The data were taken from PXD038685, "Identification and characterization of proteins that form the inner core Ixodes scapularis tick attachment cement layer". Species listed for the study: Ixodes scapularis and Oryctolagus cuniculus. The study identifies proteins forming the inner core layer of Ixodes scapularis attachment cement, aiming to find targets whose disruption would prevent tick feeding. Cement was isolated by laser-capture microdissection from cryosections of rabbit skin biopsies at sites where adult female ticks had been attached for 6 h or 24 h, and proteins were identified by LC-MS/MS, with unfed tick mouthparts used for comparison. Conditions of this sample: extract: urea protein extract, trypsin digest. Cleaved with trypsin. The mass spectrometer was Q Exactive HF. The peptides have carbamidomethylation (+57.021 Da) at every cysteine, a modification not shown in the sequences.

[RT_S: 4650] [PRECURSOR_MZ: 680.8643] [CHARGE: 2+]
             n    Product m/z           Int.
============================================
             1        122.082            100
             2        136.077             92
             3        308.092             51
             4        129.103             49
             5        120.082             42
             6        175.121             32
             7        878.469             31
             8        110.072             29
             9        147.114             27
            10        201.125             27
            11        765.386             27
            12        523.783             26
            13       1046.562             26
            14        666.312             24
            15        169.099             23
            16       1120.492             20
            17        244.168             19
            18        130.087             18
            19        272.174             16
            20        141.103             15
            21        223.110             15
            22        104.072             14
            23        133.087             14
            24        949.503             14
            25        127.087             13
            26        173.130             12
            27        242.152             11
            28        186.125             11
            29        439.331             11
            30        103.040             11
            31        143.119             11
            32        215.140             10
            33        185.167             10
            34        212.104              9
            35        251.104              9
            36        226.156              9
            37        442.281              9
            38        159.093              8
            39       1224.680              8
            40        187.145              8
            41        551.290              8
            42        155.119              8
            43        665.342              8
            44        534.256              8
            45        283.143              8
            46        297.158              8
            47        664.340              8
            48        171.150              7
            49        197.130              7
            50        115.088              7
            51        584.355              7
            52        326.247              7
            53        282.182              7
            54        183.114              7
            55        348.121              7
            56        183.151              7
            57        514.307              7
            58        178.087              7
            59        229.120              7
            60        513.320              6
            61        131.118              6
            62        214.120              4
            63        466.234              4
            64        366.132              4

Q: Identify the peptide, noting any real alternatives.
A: LSNPALVDQFEK - 0.99

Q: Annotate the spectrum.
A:
ion	m/z
immonium F	120.082
y1-H2O	129.103
y1-NH3	130.087
y1	147.114
a2	173.130
b2-H2O	183.114
b2	201.125
internal PAL	282.182
internal NPA	283.143
b3-H2O	297.158
b5-NH3	466.234
y9++	523.783
y4-NH3	534.256
y4	551.290
y5	666.312
y6	765.386
y7	878.469
y8	949.503
y9	1046.562

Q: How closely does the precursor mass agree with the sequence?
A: With a calculated m/z of 680.8590, the error comes to +7.8 ppm.